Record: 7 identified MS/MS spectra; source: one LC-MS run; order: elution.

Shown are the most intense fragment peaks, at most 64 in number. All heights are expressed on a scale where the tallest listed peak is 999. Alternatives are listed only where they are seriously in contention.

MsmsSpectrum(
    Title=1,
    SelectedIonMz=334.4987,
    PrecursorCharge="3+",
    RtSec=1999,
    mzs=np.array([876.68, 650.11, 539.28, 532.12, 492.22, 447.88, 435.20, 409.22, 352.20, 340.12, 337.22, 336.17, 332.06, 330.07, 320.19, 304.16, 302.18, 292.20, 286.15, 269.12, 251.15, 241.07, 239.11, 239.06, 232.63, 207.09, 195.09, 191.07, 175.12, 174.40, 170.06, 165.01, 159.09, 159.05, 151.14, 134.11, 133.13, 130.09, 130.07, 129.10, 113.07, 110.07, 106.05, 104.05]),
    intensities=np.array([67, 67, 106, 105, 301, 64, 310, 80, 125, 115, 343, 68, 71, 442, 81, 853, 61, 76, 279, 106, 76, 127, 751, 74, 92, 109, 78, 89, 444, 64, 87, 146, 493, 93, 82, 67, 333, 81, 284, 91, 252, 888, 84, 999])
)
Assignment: THLGTGMER
ID confidence: near certain
Calculated mass: 1000.4760 Da
Source protein: Focal adhesion kinase 1 (PTK2, Q05397)
Taxon: Homo sapiens
Peak identities:
ion	m/z
M immonium	104.05
H immonium	110.07
y1+	175.12
b2+	239.11
int(HL)	251.15
y2-H2O+	286.15
y2+	304.16
b3+	352.20
b4+	409.22
y3+	435.20
y4+	492.22

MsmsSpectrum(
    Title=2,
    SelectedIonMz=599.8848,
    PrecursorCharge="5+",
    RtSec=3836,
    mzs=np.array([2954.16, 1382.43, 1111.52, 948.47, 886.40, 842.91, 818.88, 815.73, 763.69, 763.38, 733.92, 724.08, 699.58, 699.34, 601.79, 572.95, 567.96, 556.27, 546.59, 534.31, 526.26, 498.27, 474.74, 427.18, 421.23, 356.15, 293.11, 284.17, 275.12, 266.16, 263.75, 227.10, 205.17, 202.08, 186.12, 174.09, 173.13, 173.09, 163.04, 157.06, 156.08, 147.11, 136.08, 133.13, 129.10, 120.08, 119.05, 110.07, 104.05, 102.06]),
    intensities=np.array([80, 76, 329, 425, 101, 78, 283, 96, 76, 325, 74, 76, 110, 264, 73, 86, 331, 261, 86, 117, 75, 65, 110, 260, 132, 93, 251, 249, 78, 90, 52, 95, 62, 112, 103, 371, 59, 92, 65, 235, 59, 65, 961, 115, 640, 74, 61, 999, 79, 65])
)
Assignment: NSSYVHGGVDASGKPQ(+0.98)EAVYGQNDIHHK
ID confidence: very likely
Calculated mass: 2994.3856 Da
Source protein: Ras GTPase-activating protein-binding protein 2 (G3BP2, Q9UN86)
Taxon: Homo sapiens
Peak identities:
ion	m/z
E immonium	102.06
H immonium	110.07
y1-H2O+	129.10
Y immonium	136.08
y1+	147.11
a2+	174.09
int(GK)	186.12
b2+	202.08
int(PQ(+0.98))	227.10
y2-H2O+	266.16
int(HH)	275.12
y2+	284.17
int(PQ(+0.98)E)	356.15
y3+	421.23
int(PQ(+0.98)EA)	427.18
y8++	474.74
y4+	534.31
y9++	556.27
y6+	763.38
y23+++	815.73
y14++	818.88
y8+	948.47
y9+	1111.52

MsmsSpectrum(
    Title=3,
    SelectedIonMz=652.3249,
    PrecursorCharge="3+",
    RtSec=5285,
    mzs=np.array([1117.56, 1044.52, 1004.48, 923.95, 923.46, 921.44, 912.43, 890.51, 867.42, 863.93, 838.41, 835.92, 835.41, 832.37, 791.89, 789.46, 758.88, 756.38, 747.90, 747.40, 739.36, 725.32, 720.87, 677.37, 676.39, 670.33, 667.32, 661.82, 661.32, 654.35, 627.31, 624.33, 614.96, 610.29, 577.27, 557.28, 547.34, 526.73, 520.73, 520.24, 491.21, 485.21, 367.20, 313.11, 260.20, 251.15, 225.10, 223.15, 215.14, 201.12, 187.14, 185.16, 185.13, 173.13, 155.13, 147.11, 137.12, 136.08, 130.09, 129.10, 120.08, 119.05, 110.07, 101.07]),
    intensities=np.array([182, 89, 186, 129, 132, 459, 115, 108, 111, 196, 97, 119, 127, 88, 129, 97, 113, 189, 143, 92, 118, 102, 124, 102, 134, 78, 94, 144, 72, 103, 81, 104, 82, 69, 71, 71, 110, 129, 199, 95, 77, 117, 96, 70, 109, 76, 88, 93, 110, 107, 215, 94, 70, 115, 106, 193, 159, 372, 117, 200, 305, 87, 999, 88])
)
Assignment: LN(+0.98)GSAASHVLHQDSGLGYK
ID confidence: near certain
Calculated mass: 1953.9545 Da
Source protein: Terminal nucleotidyltransferase 5A (TENT5A, Q96IP4)
Taxon: Homo sapiens
Peak identities:
ion	m/z
Q immonium	101.07
H immonium	110.07
y1-H2O+	129.10
y1-NH3+	130.09
Y immonium	136.08
y1+	147.11
a2+	201.12
int(LH-CO)	223.15
int(SH)	225.10
int(LH)	251.15
y3+	367.20
y16+++	557.28
y6+	624.33
y13++	720.87
y7+	739.36
y14++	756.38
y15++	791.89
y16++	835.41
b9+	838.41
y17++	863.93
y8+	867.42
y18-H2O++	912.43
y18++	921.44
y9+	1004.48
y10+	1117.56

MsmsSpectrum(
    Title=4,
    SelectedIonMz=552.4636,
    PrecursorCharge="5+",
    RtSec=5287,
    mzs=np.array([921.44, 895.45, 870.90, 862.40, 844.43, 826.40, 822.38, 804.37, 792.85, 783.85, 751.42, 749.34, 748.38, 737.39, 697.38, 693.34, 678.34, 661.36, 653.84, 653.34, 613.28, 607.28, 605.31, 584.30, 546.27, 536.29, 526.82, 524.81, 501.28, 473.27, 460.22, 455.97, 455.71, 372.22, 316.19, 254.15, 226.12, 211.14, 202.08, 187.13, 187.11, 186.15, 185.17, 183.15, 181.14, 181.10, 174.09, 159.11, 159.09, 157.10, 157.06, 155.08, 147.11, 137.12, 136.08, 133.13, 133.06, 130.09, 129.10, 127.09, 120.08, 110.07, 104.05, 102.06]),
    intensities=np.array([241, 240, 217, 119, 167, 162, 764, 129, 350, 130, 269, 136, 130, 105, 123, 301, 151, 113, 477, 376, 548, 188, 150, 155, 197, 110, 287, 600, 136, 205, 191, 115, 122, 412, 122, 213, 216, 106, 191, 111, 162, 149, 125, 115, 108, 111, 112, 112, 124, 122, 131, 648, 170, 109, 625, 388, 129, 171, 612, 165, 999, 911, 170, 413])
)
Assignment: KQTMGFEVPGVSSEENGHSFHTPQK
ID confidence: very likely
Calculated mass: 2757.2817 Da
Source protein: HBS1-like protein (HBS1L, Q9Y450)
Taxon: Homo sapiens
Peak identities:
ion	m/z
E immonium	102.06
M immonium	104.05
H immonium	110.07
b2-H2O++	120.08
y1-H2O+	129.10
y1-NH3+	130.09
y1+	147.11
int(VPG)	254.15
y3+	372.22
y4+	473.27
b5+	546.27
y17+++	613.28
b6+	693.34
y13++	749.34
y14-H2O++	783.85
y14++	792.85
b7-H2O+	804.37
b7+	822.38
y7+	844.43
y16++	870.90
b8+	921.44

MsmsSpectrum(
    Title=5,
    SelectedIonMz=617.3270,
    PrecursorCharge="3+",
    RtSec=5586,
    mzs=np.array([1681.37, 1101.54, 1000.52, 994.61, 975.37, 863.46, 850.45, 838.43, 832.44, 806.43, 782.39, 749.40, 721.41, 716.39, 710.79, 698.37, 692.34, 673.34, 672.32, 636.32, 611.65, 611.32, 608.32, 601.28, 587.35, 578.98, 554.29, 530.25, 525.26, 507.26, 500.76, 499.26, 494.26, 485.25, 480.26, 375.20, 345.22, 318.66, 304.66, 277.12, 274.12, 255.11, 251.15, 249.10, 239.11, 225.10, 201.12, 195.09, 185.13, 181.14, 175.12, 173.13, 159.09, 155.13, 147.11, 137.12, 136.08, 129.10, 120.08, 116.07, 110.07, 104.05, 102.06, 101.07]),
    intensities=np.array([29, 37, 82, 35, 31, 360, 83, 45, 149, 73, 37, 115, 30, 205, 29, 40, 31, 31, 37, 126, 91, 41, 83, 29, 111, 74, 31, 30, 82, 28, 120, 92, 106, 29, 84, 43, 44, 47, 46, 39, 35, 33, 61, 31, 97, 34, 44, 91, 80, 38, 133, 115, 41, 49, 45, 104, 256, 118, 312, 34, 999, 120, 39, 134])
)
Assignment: DRQVHLTHFELEGLR
ID confidence: near certain
Calculated mass: 1848.9595 Da
Source protein: Lysine-specific demethylase 2A (KDM2A, Q9Y2K7)
Taxon: Homo sapiens
Peak identities:
ion	m/z
Q immonium	101.07
E immonium	102.06
H immonium	110.07
F immonium	120.08
y1+	175.12
int(TH)	239.11
b2-NH3+	255.11
int(FE)	277.12
b5++	318.66
y3+	345.22
b6++	375.20
b8-H2O++	485.25
b8++	494.26
b4+	499.26
y8++	500.76
y14+++	578.98
y5+	587.35
a5+	608.32
p-H2O+++	611.32
p-NH3+++	611.65
b5+	636.32
y6-H2O+	698.37
y6+	716.39
a6+	721.41
b6+	749.40
b7-H2O+	832.44
b14++	838.43
b7+	850.45
y7+	863.46
y8+	1000.52

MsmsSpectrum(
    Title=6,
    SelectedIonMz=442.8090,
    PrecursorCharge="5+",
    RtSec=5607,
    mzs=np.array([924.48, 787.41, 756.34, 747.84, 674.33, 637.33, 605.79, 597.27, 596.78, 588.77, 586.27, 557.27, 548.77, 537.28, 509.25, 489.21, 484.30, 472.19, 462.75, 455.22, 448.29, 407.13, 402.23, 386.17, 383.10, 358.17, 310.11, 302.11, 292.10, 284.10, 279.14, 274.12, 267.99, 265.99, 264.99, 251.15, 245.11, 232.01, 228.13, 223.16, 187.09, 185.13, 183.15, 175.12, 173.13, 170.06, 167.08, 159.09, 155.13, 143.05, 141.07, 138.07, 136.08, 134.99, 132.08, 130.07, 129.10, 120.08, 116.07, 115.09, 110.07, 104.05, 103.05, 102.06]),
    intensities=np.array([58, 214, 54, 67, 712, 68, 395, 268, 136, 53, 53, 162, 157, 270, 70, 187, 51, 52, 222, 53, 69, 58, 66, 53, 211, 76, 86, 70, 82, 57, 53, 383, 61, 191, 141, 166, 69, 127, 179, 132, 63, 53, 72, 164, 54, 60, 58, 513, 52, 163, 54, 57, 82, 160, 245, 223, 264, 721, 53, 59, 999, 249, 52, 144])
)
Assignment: MKNDPLDWNGDHIHTNFR
ID confidence: near certain
Calculated mass: 2209.0123 Da
Source protein: Membrane-bound transcription factor site-1 protease (MBTPS1, Q14703)
Taxon: Homo sapiens
Peak identities:
ion	m/z
M immonium	104.05
H immonium	110.07
F immonium	120.08
W immonium	159.09
y1+	175.12
int(HI-CO)	223.16
b4++	245.11
int(HI)	251.15
int(DW-CO)	274.12
int(DW)	302.11
int(GDH)	310.11
int(KND)	358.17
int(KNDP)	455.22
y7++	462.75
b4-NH3+	472.19
b4+	489.21
y4+	537.28
y9++	548.77
b5+	586.27
y10-H2O++	596.78
y10-NH3++	597.27
y10++	605.79
y5+	674.33
y12-NH3++	747.84
y12++	756.34
y6+	787.41
y7+	924.48

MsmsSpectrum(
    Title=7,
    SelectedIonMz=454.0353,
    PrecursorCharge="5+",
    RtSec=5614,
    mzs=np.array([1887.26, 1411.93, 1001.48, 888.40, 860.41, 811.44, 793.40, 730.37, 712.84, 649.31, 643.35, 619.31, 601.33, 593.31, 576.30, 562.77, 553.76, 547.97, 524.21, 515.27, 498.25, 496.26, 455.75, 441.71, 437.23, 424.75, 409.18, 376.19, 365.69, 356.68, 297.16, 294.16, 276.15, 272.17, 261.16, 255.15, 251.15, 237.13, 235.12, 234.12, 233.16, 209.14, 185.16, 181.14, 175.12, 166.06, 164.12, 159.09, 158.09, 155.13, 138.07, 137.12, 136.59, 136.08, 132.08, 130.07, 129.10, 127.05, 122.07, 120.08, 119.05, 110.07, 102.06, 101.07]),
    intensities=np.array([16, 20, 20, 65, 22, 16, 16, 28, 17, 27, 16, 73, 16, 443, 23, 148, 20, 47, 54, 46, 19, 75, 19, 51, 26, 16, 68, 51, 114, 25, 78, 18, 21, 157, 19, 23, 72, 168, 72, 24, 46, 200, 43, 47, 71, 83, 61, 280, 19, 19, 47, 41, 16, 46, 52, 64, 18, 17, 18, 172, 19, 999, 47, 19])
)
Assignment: HVGDDTTRLEIWIHPSHPR
ID confidence: near certain
Calculated mass: 2265.1403 Da
Source protein: Telomerase-binding protein EST1A (SMG6, Q86US8)
Taxon: Homo sapiens
Peak identities:
ion	m/z
E immonium	102.06
H immonium	110.07
y2++	136.59
y1-NH3+	158.09
W immonium	159.09
y1+	175.12
a2+	209.14
int(HP)	235.12
b2+	237.13
int(IH)	251.15
y2-NH3+	255.15
y2+	272.17
b3-H2O+	276.15
b3+	294.16
y5++	297.16
y6-H2O++	356.68
y6++	365.69
b4+	409.18
int(WIH)	437.23
b8++	441.71
y4+	496.26
b9++	498.25
y8++	515.27
b5+	524.21
y13+++	547.97
b10-H2O++	553.76
b10++	562.77
y5+	593.31
b11++	619.31
y6+	730.37

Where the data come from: Organism of origin: Homo sapiens. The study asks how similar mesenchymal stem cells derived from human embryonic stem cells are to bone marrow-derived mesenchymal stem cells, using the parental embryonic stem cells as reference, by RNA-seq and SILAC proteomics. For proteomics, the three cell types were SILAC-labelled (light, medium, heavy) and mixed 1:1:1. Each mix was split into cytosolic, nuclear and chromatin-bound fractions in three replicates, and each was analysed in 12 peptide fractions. The sample: material: cultured cells; method: SILAC triplex (light, medium, heavy), Q Exactive HCD DDA; mixed cell types: embryonic stem cells, embryonic stem cell-derived MSC, bone marrow-derived MSC; extract: nuclear protein fraction; fraction: 7. Cleavage enzyme: trypsin. Fragmentation | HCD.